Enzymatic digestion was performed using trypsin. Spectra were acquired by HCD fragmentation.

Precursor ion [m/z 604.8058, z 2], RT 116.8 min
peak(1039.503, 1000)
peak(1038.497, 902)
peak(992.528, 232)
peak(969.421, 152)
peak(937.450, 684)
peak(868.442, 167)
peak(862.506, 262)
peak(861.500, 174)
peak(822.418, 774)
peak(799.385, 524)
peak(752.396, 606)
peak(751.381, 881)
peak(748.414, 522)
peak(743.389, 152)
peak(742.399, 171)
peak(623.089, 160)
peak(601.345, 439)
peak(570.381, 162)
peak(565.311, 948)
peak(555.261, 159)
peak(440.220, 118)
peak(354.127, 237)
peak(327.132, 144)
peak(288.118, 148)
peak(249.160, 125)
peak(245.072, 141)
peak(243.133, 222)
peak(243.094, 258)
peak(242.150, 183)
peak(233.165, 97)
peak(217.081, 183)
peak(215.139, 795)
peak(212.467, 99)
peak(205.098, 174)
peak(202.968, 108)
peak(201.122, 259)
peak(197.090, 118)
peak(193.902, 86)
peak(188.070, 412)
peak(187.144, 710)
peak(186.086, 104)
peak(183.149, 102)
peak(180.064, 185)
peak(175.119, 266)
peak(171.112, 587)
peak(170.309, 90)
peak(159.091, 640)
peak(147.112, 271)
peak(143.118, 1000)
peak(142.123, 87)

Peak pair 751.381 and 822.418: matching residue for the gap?
With a residue mass of 71.037, alanine (A) matches the gap of 71.037.

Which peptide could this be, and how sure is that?
AVTDAWTAAFR (firm)

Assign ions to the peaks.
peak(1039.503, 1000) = y9 iso1
peak(1038.497, 902) = y9
peak(992.528, 232) = none
peak(969.421, 152) = none
peak(937.450, 684) = y8
peak(868.442, 167) = none
peak(862.506, 262) = none
peak(861.500, 174) = none
peak(822.418, 774) = y7
peak(799.385, 524) = none
peak(752.396, 606) = none
peak(751.381, 881) = y6
peak(748.414, 522) = none
peak(743.389, 152) = none
peak(742.399, 171) = none
peak(623.089, 160) = none
peak(601.345, 439) = none
peak(570.381, 162) = none
peak(565.311, 948) = y5
peak(555.261, 159) = none
peak(440.220, 118) = none
peak(354.127, 237) = none
peak(327.132, 144) = none
peak(288.118, 148) = internal-TDA
peak(249.160, 125) = none
peak(245.072, 141) = none
peak(243.133, 222) = none
peak(243.094, 258) = none
peak(242.150, 183) = none
peak(233.165, 97) = none
peak(217.081, 183) = none
peak(215.139, 795) = none
peak(212.467, 99) = none
peak(205.098, 174) = none
peak(202.968, 108) = none
peak(201.122, 259) = none
peak(197.090, 118) = none
peak(193.902, 86) = none
peak(188.070, 412) = none
peak(187.144, 710) = none
peak(186.086, 104) = none
peak(183.149, 102) = none
peak(180.064, 185) = none
peak(175.119, 266) = y1
peak(171.112, 587) = b2
peak(170.309, 90) = none
peak(159.091, 640) = imm W
peak(147.112, 271) = none
peak(143.118, 1000) = a2
peak(142.123, 87) = none

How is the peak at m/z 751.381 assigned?
The ion at m/z 751.381 is y6, corresponding to the last 6 residues (WTAAFR), charge 1+.